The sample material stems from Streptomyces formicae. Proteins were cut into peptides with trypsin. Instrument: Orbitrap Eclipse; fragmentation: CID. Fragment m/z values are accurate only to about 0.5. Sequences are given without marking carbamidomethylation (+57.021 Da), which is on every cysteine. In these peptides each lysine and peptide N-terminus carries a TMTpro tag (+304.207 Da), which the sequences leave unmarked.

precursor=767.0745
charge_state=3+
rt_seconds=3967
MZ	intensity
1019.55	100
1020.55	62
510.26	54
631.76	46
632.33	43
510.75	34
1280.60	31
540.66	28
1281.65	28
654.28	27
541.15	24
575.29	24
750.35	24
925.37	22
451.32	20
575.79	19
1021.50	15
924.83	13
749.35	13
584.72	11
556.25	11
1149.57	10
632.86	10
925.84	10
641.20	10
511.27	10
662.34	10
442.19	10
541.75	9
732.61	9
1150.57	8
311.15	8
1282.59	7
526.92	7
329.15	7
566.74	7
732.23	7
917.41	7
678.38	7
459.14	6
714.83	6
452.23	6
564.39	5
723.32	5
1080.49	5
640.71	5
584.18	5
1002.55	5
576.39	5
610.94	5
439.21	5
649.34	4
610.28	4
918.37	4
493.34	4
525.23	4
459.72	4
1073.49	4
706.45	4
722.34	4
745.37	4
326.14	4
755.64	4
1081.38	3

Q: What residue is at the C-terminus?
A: K = lysine.

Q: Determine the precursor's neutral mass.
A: 2298.202 Da [(m/z − 1.00728) × 3].

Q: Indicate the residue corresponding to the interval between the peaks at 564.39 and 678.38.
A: The spacing of 113.99 matches asparagine (N), whose residue mass is 114.04.

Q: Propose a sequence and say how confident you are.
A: GTGEGGPGYSIPDENLK
Confidence in the match: secure
Other contenders: nothing close

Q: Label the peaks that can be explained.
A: y1 at 451.32, y1 iso1 at 452.23, b8(2+) at 459.14, y6(2+) at 510.26, b9(2+) at 540.66, y2 at 564.39, b10-H2O(2+) at 575.29, b10(2+) at 584.72, y8(2+) at 610.28, b11-H2O(2+) at 631.76, b11(2+) at 641.20, b4 at 649.34, y3 at 678.38, b5 at 706.45, b6-H2O at 745.37, b8 at 917.41, b8 iso1 at 918.37, b16(2+) at 925.37, y6-NH3 at 1002.55, y6 at 1019.55, y6 iso1 at 1020.55, b9 at 1080.49, b9 iso1 at 1081.38, b10-H2O at 1149.57, b10-H2O iso1 at 1150.57, b11 at 1280.60, b11 iso1 at 1281.65

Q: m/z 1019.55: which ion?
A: That peak, m/z 1019.55, is y6: the last 6 residues (PDENLK), charge 1+.

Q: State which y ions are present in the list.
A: y1, y2, y3, y6 and y8.